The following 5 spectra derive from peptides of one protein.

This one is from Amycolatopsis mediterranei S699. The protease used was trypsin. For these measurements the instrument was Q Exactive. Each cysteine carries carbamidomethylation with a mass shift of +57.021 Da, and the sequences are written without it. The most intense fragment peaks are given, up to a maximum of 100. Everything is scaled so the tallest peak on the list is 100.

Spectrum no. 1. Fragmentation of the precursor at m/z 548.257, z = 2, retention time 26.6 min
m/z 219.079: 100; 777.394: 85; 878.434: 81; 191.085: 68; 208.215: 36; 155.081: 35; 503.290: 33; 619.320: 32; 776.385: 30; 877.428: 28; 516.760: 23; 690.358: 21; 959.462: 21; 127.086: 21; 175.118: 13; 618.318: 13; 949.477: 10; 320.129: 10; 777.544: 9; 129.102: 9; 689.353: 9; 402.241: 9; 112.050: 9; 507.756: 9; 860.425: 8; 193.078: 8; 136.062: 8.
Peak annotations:
175.12: y1
402.24: y4
503.29: y5
618.32: y6
689.35: y7
776.39: y8
877.43: y9
219.08: b2
320.13: b3
155.08: b2-CH4SO
191.09: a2
Leading candidate: M[Oxidation]ATSADTGAVR 99%

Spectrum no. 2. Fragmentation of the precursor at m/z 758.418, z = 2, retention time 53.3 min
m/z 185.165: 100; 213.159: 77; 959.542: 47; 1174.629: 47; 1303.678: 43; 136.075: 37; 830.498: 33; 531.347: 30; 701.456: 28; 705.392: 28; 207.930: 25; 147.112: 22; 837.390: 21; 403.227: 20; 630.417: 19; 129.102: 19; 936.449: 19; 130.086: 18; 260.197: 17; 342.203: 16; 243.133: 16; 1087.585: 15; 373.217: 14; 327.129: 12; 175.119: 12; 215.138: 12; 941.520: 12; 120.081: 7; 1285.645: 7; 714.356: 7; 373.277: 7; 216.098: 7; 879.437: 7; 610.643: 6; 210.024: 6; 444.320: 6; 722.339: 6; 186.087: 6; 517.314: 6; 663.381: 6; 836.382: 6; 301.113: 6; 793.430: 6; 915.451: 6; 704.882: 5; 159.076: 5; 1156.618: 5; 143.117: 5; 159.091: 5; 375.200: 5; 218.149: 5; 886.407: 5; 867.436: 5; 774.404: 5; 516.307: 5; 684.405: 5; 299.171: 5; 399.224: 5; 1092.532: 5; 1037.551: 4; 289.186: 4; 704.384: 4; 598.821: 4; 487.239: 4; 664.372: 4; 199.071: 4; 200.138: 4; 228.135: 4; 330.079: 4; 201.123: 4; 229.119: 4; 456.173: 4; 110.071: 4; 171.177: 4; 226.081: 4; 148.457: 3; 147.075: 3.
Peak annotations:
147.11: y1
260.20: y2
373.28: y3
444.32: y4
531.35: y5
630.42: y6
701.46: y7
830.50: y8
959.54: y9
1087.59: y10
1174.63: y11
1303.68: y12
213.16: b2
342.20: b3
886.41: b8
129.10: y1-H2O
130.09: y1-NH3
941.52: y9-H2O
1156.62: y11-H2O
1285.65: y12-H2O
185.17: a2
159.08: internal SA
215.14: internal LE-CO
216.10: internal SQ
243.13: internal LE
Leading candidate: VLESQEEAVSAILK 99%

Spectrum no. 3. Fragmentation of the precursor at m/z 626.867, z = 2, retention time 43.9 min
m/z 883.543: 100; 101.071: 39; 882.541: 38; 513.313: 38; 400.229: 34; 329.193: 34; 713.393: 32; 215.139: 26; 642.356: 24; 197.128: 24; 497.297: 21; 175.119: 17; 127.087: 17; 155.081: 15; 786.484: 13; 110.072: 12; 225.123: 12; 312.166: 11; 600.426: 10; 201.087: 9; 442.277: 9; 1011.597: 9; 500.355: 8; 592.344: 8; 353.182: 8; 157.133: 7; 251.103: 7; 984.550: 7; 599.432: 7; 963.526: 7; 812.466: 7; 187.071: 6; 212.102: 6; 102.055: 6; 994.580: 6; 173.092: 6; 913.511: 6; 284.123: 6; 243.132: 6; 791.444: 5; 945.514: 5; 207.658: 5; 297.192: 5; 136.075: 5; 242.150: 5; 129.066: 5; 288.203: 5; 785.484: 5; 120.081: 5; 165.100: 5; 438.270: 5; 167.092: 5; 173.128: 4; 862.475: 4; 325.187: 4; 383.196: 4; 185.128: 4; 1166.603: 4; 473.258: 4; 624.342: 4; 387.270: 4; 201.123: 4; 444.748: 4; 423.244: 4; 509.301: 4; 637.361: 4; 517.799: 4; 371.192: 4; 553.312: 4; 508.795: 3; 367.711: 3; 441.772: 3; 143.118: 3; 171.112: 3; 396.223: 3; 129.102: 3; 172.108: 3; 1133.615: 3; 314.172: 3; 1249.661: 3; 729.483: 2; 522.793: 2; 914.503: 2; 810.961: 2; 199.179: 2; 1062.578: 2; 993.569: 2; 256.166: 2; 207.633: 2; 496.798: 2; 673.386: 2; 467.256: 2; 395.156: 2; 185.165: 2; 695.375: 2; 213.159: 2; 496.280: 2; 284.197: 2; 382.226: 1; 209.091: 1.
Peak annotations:
175.12: y1
288.20: y2
387.27: y3
500.36: y4
785.48: y7
882.54: y8
441.77: y8^2+
243.13: b2
371.19: b3
993.57: y9-NH3
496.80: y9-H2O^2+
225.12: b2-H2O
353.18: b3-H2O
102.06: a1
215.14: a2
284.12: internal PGE
396.22: internal IQPG
101.07: immonium Q
Leading candidate: EIQPGEVLVIR 99%

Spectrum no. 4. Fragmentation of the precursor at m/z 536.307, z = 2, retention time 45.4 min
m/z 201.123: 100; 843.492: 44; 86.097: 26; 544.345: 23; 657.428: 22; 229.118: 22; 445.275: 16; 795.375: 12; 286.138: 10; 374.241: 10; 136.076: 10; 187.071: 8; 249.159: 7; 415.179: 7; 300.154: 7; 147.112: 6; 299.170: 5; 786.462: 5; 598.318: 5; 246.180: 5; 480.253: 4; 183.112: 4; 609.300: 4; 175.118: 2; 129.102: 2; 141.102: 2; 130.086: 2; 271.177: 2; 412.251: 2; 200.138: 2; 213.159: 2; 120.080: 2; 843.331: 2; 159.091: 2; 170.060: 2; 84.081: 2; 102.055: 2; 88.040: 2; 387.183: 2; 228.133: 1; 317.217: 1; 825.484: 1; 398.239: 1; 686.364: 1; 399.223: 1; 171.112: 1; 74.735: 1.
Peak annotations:
147.11: y1
246.18: y2
317.22: y3
374.24: y4
445.28: y5
544.35: y6
657.43: y7
786.46: y8
843.49: y9
229.12: b2
286.14: b3
415.18: b4
129.10: y1-H2O
130.09: y1-NH3
825.48: y9-H2O
88.04: a1
201.12: a2
387.18: a4
171.11: internal LG
187.07: internal GE
213.16: internal IV
228.13: internal VAG
299.17: internal VAGA
300.15: internal LGE
399.22: internal GEIV
84.08: immonium K-NH3
86.10: immonium L/I
102.06: immonium E
Leading candidate: DLGEIVAGAVK 99%

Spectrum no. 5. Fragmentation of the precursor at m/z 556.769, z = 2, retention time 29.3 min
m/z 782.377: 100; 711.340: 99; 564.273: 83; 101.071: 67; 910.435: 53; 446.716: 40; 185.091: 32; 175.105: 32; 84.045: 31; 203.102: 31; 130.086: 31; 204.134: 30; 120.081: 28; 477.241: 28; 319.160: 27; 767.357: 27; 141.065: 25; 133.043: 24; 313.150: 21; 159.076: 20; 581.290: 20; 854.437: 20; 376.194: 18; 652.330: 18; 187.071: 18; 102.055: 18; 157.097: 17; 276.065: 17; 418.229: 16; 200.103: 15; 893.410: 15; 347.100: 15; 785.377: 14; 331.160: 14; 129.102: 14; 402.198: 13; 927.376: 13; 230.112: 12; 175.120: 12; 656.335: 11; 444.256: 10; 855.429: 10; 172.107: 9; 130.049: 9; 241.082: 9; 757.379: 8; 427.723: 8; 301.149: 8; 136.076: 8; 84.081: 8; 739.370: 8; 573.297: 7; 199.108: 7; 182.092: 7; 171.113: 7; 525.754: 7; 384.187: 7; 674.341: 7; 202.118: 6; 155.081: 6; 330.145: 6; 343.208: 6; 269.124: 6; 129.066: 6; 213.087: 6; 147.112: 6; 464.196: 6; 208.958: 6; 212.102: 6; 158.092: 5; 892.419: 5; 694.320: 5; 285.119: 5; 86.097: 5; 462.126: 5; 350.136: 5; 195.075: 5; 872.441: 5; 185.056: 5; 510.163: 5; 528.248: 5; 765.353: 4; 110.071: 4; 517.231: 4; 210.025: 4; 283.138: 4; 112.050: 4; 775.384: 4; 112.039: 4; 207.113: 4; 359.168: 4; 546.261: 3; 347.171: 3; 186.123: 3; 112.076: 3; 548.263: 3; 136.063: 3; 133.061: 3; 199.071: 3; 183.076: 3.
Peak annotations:
175.12: y1
376.19: y3
477.24: y4
564.27: y5
711.34: y6
782.38: y7
910.44: y8
203.10: b2
331.16: b3
402.20: b4
158.09: y1-NH3
359.17: y3-NH3
546.26: y5-H2O
694.32: y6-NH3
347.17: y6-H2O^2+
765.35: y7-NH3
892.42: y8-H2O
893.41: y8-NH3
446.72: y8-H2O^2+
185.09: b2-H2O
313.15: b3-H2O
384.19: b4-H2O
175.11: a2
172.11: internal QA-CO
200.10: internal QA
202.12: internal TQ-CO
212.10: internal TQ-H2O
230.11: internal TQ
283.14: internal TQA-H2O
301.15: internal TQA
84.05: immonium Q-NH3
101.07: immonium Q
120.08: immonium F
Leading candidate: TTQAFSTSNR 99%

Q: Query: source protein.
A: Dihydroxy-acid dehydratase (ilvD, A0A9R0U763).

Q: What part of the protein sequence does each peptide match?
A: DLGEIVAGAVK (55-65), TTQAFSTSNR (389-398), VLESQEEAVSAILK (456-469), EIQPGEVLVIR (471-481), MATSADTGAVR (600-610).

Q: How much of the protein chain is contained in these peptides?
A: Sequence coverage is 9% (57 of 614 residues).